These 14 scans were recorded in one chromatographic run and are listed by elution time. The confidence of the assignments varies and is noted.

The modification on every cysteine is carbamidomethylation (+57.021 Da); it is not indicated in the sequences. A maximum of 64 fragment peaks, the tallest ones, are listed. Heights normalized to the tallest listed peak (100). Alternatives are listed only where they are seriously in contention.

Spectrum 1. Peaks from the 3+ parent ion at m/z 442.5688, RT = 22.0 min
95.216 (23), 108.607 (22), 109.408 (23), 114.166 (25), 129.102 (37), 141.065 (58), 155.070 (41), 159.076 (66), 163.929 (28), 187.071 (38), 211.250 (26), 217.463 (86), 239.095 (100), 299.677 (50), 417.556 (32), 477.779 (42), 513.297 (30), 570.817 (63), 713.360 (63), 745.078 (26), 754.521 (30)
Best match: GENALKDAHSKR
Conf.: 0.90
Lower-ranked matches: none
Error: -0.1 ppm
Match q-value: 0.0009
Neutral mass: 1324.685 Da
Peaks accounted for:
* 159.076 = a2
* 713.360 = y6
* 299.677 = y5²⁺
* 477.779 = y8²⁺
* 187.071 = b2
* 513.297 = y9²⁺

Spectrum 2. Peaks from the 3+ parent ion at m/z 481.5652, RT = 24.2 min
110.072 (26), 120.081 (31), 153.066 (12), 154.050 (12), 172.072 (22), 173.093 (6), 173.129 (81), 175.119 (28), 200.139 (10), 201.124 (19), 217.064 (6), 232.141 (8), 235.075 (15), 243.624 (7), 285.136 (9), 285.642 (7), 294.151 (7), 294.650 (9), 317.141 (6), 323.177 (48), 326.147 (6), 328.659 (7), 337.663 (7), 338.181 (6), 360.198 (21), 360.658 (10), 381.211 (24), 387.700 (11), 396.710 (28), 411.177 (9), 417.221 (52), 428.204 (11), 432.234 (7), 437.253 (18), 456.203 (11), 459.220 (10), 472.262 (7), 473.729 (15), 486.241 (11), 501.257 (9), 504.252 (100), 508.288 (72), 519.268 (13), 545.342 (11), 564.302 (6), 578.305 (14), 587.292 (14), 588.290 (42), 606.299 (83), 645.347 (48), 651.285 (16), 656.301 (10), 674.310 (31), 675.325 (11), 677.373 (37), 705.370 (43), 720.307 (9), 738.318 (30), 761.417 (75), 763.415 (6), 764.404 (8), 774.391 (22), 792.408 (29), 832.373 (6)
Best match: RGAFSSVSM(ox)SGGAGR
Conf.: 0.99
Lower-ranked matches: none
Error: +0.4 ppm
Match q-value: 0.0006
Neutral mass: 1441.674 Da
Peaks accounted for:
* 504.252 = y6
* 606.299 = b6
* 417.221 = y5
* 705.370 = b7
* 588.290 = b6-H2O
* 677.373 = a7
* 120.081 = imm. F
* 738.318 = y8
* 792.408 = b8
* 396.710 = b8²⁺
* 175.119 = y1
* 774.391 = b8-H2O
* 360.198 = y4
* 651.285 = y7
* 235.075 = int. SM(ox)
* 587.292 = y7-CH4SO
* 578.305 = a6
* 519.268 = b5
* 486.241 = y6-H2O
* 387.700 = b8-H2O²⁺
* 360.658 = y8-H2O²⁺
* 501.257 = b5-H2O
* 294.650 = b6-H2O²⁺
* 720.307 = y8-H2O
* 232.141 = y2
* 764.404 = a8
* 243.624 = y6-H2O²⁺
* 432.234 = b4
* 326.147 = y7²⁺
* 317.141 = y7-H2O²⁺
* 217.064 = int. SM(ox)-H2O
Probably co-isolated: GNFHAVYR (2+, m/z 482.24): b2 172.072, y2 338.181, y3 437.253, b4 456.203, y4 508.288, y5 645.347

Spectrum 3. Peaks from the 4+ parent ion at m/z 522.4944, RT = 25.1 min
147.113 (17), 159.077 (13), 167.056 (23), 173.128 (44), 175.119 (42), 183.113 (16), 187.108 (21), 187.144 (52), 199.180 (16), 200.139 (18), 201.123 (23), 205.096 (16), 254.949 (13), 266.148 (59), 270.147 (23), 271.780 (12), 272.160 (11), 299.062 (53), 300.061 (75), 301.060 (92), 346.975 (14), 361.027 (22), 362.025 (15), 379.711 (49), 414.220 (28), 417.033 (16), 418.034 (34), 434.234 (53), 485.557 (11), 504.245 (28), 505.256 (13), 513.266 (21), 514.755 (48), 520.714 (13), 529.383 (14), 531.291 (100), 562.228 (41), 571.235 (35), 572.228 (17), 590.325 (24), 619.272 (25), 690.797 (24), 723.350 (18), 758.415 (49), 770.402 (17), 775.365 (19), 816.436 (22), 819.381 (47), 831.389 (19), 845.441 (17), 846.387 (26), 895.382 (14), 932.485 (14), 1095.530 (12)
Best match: SSSDHHFNQTIGSASPSTAR
Conf.: 0.90
Lower-ranked matches: none
Error: +1.0 ppm
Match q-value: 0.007
Source protein: Desmoglein-1 (DSG1, Q02413)
Neutral mass: 2085.948 Da
Peaks accounted for:
* 531.291 = y5
* 266.148 = y5²⁺
* 434.234 = y4
* 175.119 = y1
* 562.228 = b10-H2O²⁺
* 571.235 = b10²⁺
* 619.272 = b11-NH3²⁺
* 690.797 = b13-H2O²⁺
* 520.714 = b9²⁺
* 272.160 = int. TIG

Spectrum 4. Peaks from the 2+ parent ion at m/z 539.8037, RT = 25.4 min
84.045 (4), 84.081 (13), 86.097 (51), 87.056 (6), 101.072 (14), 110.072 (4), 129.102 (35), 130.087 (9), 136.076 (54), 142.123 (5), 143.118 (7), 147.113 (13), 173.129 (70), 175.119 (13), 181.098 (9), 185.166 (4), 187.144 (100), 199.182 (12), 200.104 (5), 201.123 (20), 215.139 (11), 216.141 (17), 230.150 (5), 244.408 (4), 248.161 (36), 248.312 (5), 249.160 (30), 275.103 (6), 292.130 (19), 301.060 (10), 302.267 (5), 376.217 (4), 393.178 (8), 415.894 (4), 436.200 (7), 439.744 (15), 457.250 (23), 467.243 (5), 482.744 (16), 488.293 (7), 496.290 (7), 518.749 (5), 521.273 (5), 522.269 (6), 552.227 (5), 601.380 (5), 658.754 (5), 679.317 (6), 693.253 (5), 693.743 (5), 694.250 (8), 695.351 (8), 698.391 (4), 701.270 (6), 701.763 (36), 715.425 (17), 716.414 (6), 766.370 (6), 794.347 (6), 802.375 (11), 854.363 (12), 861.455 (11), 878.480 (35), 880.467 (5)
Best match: SLYNLGGAKR
Conf.: 0.90
Lower-ranked matches: none
Error: -0.2 ppm
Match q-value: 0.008
Neutral mass: 1077.593 Da
Peaks accounted for:
* 173.129 = a2
* 136.076 = imm. Y
* 86.097 = imm. L/I
* 878.480 = y8
* 201.123 = b2
* 715.425 = y7
* 439.744 = y8²⁺
* 175.119 = y1
* 84.081 = imm. K-NH3
* 861.455 = y8-NH3
* 488.293 = y5
* 496.290 = y9²⁺
* 87.056 = imm. N
* 601.380 = y6
* 698.391 = y7-NH3

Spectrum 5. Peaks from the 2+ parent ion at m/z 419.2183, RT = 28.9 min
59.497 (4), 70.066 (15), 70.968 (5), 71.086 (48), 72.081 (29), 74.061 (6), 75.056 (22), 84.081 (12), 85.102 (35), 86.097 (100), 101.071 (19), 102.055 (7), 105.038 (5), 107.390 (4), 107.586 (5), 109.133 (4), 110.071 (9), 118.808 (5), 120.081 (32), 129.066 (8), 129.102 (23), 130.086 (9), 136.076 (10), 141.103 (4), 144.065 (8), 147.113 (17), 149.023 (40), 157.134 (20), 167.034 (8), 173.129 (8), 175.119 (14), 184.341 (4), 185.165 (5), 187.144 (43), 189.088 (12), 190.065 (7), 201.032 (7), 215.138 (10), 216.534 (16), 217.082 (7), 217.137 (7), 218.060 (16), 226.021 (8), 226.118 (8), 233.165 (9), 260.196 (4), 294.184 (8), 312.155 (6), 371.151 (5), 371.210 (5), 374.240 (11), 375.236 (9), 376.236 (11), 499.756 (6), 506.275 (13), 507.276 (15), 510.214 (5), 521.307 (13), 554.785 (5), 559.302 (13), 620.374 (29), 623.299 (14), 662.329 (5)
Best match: GCVFGGLK
Conf.: 0.98
Lower-ranked matches: none
Error: +0.7 ppm
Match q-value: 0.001
Neutral mass: 836.422 Da
Peaks accounted for:
* 86.097 = imm. L/I
* 120.081 = imm. F
* 620.374 = y6
* 72.081 = imm. V
* 129.102 = y1-H2O
* 147.113 = y1
* 218.060 = b2
* 521.307 = y5
* 84.081 = imm. K-NH3
* 374.240 = y4
* 130.086 = y1-NH3
* 190.065 = a2
* 260.196 = y2

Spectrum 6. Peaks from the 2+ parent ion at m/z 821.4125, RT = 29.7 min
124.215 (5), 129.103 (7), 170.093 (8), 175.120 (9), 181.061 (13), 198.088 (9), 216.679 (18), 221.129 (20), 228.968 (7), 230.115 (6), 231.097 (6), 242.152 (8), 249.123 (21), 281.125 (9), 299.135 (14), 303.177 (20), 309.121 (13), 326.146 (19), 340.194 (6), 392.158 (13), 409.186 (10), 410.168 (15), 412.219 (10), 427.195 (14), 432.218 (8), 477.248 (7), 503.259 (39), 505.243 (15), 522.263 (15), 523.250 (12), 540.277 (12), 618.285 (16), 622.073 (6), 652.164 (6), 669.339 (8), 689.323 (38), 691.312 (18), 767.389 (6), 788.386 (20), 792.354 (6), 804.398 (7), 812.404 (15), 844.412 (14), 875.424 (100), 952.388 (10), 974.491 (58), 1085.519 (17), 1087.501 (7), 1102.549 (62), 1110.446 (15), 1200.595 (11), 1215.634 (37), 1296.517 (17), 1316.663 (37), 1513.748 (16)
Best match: (pyro)-QRASLETAIADAEQR
Conf.: 0.99
Lower-ranked matches: none
Error: -0.8 ppm
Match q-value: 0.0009
Neutral mass: 1640.810 Da
Peaks accounted for:
* 974.491 = y9
* 503.259 = y4
* 689.323 = y6
* 303.177 = y2
* 1085.519 = y10-H2O
* 1513.748 = y14-NH3
* 618.285 = y5
* 522.263 = b5-NH3
* 812.404 = precursor-H2O²⁺
* 409.186 = b4-NH3
* 175.120 = y1
* 432.218 = y3

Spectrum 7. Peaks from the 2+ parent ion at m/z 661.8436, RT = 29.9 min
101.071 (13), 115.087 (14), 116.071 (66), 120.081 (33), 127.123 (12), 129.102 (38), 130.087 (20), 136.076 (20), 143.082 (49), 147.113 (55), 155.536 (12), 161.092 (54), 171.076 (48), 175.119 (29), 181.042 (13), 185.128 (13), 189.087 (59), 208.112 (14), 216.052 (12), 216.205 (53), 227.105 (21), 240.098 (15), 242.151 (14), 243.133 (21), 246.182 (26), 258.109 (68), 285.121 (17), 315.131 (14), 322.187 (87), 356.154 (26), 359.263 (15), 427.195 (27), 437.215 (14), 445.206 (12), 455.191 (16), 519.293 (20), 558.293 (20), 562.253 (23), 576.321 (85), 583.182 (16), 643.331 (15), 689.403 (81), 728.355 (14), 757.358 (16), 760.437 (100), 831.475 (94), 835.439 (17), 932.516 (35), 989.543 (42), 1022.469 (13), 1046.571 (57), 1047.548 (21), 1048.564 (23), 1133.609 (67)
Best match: unidentified
Neutral mass: 1321.673 Da

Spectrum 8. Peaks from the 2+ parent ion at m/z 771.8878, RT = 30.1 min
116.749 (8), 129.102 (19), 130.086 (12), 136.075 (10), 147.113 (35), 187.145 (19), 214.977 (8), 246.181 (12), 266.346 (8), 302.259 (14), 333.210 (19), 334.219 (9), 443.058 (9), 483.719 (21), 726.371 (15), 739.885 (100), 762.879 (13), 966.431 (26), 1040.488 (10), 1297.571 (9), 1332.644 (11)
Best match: M(ox)LREYQELMSVK
Conf.: 0.90
Lower-ranked matches: none
Error: +1.9 ppm
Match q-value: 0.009
Neutral mass: 1541.761 Da
Peaks accounted for:
* 739.885 = precursor-CH4SO²⁺
* 147.113 = y1
* 966.431 = b7
* 483.719 = b7²⁺
* 333.210 = y3
* 129.102 = y1-H2O
* 762.879 = precursor-H2O²⁺
* 246.181 = y2
* 130.086 = y1-NH3
* 136.075 = imm. Y
* 1297.571 = b10

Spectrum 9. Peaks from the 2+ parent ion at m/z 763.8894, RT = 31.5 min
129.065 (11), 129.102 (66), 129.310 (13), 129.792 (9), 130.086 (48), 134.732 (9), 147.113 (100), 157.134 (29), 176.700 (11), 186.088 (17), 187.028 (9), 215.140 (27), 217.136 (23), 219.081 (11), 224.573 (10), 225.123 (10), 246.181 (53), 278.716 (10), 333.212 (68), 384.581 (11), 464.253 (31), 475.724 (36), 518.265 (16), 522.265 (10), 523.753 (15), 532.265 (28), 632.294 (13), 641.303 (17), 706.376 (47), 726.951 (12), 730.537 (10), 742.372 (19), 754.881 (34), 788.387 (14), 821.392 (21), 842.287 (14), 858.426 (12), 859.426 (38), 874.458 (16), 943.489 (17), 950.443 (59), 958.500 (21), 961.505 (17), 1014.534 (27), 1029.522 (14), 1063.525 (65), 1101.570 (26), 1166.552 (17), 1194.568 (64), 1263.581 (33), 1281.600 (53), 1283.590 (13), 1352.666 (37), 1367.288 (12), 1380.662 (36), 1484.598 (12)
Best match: MLREYQELMSVK
Conf.: 0.99
Lower-ranked matches: none
Error: +0.6 ppm
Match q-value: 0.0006
Neutral mass: 1525.764 Da
Peaks accounted for:
* 147.113 = y1
* 333.212 = y3
* 129.102 = y1-H2O
* 1063.525 = b8
* 1194.568 = b9
* 950.443 = b7
* 246.181 = y2
* 1281.600 = b10
* 130.086 = y1-NH3
* 706.376 = y6
* 1352.666 = a11
* 475.724 = b7²⁺
* 1380.662 = b11
* 754.881 = precursor-H2O²⁺
* 1263.581 = b10-H2O
* 464.253 = y4
* 532.265 = b8²⁺
* 217.136 = a2
* 821.392 = b6
* 641.303 = b10²⁺
* 523.753 = b8-NH3²⁺
* 632.294 = b10-H2O²⁺
* 219.081 = int. MS

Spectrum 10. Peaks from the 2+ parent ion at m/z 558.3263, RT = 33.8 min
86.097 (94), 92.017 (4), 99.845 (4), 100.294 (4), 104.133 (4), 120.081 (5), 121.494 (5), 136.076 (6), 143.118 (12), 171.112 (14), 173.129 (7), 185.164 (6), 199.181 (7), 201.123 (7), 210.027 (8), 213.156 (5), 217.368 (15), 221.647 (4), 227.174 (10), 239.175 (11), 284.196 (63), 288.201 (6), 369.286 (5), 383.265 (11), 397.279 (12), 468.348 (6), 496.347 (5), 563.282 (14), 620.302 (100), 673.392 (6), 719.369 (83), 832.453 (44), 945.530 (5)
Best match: AVIVLTQSER
Conf.: 0.90
Lower-ranked matches: none
Error: +3.1 ppm
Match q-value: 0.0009
Source protein: Pyruvate kinase (CAUS1442_LOCUS3242, A0A7R9WQK7)
Neutral mass: 1114.638 Da
Peaks accounted for:
* 620.302 = y5
* 86.097 = imm. L/I
* 284.196 = b3
* 832.453 = y7
* 171.112 = b2
* 143.118 = a2
* 383.265 = b4
* 945.530 = y8
* 496.347 = b5

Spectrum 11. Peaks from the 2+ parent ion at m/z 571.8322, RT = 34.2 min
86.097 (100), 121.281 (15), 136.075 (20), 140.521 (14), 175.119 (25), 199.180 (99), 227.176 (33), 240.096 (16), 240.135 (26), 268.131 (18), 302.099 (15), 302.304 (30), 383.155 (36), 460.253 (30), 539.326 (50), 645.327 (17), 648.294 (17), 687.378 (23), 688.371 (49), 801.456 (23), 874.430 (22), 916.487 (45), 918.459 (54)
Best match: IIDYVPIGPR
Conf.: 0.85
Lower-ranked matches: LLDYVPIGPR - 0.05
Error: +0.3 ppm
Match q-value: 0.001
Neutral mass: 1141.650 Da
Peaks accounted for, taking the likeliest candidate:
* 86.097 = imm. L/I
* 199.180 = a2
* 539.326 = y5
* 916.487 = y8
* 227.176 = b2
* 175.119 = y1
* 801.456 = y7
* 136.075 = imm. Y

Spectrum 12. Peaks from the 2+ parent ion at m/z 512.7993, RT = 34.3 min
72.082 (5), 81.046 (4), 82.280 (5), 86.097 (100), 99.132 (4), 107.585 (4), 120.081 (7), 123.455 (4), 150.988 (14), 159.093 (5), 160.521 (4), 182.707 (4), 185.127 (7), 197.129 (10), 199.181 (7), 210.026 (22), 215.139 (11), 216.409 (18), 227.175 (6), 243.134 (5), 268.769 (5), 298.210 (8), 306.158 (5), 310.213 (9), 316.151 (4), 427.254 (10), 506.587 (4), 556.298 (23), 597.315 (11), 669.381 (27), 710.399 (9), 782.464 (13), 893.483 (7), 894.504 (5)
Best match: LELTQHKR
Conf.: 0.85
Lower-ranked matches: none
Error: +1.5 ppm
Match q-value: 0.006
Neutral mass: 1023.584 Da
Peaks accounted for:
* 86.097 = imm. L/I
* 669.381 = y5
* 782.464 = y6
* 215.139 = a2
* 893.483 = y7-H2O
* 243.134 = b2

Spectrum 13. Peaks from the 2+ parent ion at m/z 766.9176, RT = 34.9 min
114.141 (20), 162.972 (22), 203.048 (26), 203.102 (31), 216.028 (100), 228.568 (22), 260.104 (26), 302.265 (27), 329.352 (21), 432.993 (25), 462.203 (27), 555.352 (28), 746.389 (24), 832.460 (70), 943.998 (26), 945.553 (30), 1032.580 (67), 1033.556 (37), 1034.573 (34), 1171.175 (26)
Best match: VCQLSLGGYPLAVR
Conf.: 0.90
Lower-ranked matches: none
Error: +1.7 ppm
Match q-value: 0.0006
Neutral mass: 1531.821 Da
Peaks accounted for:
* 832.460 = y8
* 1032.580 = y10
* 945.553 = y9
* 555.352 = y5
* 260.104 = b2

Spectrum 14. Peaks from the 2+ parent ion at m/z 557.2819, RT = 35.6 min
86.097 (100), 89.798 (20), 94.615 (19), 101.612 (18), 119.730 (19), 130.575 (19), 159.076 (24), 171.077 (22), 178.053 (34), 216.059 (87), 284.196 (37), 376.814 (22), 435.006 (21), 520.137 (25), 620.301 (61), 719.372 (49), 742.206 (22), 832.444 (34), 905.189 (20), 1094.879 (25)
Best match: none found
Neutral mass: 1112.549 Da

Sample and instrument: Digestion was done with trypsin. The experiment used Q Exactive HF as its mass spectrometer.